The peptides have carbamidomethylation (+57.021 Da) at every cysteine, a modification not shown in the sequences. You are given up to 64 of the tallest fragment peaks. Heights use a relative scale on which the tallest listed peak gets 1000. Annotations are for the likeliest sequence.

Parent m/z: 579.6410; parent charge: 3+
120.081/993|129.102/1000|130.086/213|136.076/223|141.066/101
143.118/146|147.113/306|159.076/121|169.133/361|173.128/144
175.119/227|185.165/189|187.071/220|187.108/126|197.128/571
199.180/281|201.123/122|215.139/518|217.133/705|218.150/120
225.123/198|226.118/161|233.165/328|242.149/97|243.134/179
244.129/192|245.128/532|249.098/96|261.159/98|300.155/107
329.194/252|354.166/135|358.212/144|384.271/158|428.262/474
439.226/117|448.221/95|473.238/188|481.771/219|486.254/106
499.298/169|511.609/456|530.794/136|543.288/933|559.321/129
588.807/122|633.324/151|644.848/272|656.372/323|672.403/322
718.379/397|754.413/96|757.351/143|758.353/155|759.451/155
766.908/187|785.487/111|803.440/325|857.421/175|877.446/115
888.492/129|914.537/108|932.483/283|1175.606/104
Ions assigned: -
Suggested sequence: unknown
Observed mass: 1735.901 Da

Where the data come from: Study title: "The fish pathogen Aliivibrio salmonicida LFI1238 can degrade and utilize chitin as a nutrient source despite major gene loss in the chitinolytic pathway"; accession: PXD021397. Taxon: Aliivibrio salmonicida LFI1238. Digested with trypsin. Fragmentation was carried out by HCD, with Q Exactive as the instrument.